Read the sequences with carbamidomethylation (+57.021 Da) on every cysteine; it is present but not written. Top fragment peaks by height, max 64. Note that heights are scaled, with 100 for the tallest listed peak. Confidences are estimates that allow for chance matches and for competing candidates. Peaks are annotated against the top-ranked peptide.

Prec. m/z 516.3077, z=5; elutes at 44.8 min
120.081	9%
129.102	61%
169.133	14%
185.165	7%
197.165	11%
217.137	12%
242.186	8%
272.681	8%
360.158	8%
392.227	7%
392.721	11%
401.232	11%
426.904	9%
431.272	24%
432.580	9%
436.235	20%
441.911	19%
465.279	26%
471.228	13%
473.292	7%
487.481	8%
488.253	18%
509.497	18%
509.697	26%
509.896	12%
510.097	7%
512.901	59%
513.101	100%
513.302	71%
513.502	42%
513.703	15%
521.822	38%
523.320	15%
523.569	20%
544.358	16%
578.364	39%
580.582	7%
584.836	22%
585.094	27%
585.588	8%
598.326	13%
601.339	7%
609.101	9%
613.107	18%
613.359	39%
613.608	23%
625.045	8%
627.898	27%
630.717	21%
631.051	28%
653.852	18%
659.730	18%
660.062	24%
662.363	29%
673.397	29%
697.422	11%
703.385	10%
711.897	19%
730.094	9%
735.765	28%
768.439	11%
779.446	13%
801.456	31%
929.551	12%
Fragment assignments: 431.27 y3 +QRK, 544.36 y4 +I, 272.68 y4^2, 673.40 y5 +E, 801.46 y6 +Q, 401.23 y6^2, 929.55 y7 +K, 465.28 y7^2, 521.82 y8^2 +I, 578.36 y9^2 +L, 627.90 y10^2 +V, 630.72 y15^3, 659.73 y16^3 +S, 697.42 y17^3 +L, 735.77 y18^3 +D, 779.45 y19^3 +M, 242.19 b2 +KL, 488.25 b4 +MD, 601.34 b5 +L, 662.36 b11^2, 441.91 b11^3, 711.90 b12^2 +V, 768.44 b13^2 +L, 129.10 y1-H2O, 392.23 y6-H2O^2, 392.72 y6-NH3^2, 471.23 b4-NH3, 653.85 b11-NH3^2, 703.39 b12-NH3^2, 512.90 parent-NH3^5, 360.16 internal LMD, 513.10 parent-NH3^5 iso1, 513.30 parent-NH3^5 iso2, 513.50 parent-NH3^5 iso3, 631.05 y15^3 iso1, 660.06 y16^3 iso1
Assignment: KLMDLSHRTLQVLIKQEIQRK (99%)
Modified residues: none | Molecular formula: C113H201N35O31S | Mass error: +2.8 ppm | Share of listed intensity explained: 70% | Residues whose order the peaks leave open: K1-L2, H7-Q11, Q19-K21

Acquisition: Sample from Homo sapiens. Digestion enzyme: trypsin. How were the ions fragmented? By HCD.